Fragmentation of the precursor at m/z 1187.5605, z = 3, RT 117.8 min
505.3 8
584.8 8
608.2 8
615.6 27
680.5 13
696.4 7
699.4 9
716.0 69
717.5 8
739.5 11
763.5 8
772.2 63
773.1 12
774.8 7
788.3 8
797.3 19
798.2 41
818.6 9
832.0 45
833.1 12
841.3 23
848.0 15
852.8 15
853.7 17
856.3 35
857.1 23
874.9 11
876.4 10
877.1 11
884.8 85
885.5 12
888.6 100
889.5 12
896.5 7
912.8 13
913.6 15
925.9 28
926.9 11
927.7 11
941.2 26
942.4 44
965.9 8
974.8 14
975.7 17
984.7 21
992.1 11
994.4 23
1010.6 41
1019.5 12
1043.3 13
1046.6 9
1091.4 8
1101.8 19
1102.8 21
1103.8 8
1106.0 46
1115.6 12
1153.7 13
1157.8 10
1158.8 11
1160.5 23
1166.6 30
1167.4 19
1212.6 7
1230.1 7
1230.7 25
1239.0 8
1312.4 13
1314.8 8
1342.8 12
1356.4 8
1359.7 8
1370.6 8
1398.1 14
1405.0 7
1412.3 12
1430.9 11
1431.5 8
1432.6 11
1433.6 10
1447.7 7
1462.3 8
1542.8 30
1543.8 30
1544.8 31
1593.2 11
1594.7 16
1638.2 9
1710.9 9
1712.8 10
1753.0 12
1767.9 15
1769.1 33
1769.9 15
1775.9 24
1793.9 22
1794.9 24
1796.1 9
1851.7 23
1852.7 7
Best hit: (tmt)-NSMHVDMADEAYSIGPAPSQQSYLSM(ox)EK(tmt) (near certain, 99%)
Modifications: a TMT 6/10/11-plex tag on the N-terminus, oxidation on M26 and a TMT 6/10/11-plex tag on K28
Elemental formula: C146[13C]8H240N36[15N]2O52S3
Error: -2.2 ppm
Share of listed intensity explained: 41%
Backbone bonds with an ion: 15 of 27
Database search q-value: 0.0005
Protein: Methylcrotonoyl-CoA carboxylase subunit alpha, mitochondrial (MCCC1, Q96RQ3)
Residues whose order the peaks leave open: N1-H4, V5-D6, M7-A8, D9-E10, P18-Q21, S22-L24, S25-M26
Assignments:
y2	505.3
b4	699.4
b11++	716.0
y4	739.5
y11++	772.2
b12++	797.3
y13++	856.3
y14++	884.8
a6	885.5
b14-H2O++	888.6
b6-NH3	896.5
b6	913.6
b15++	925.9
y15++	941.2
b16++	974.8
y16++	984.7
y18++	1101.8
b8	1115.6
b21++	1230.1
y8 or b9	1230.7
b10	1359.7
b11	1430.9
y11	1542.8
y11 isotope	1543.8
b27++	1593.2
y13	1710.9
y14	1767.9
b14	1793.9
b14 isotope	1794.9

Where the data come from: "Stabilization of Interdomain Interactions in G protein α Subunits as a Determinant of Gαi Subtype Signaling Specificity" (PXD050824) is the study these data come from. The sample analysed here came from Homo sapiens. Digestion of the proteins employed trypsin. Instrument = Orbitrap Fusion; fragmentation = CID. The fragment scans are low resolution (about ±0.5 m/z).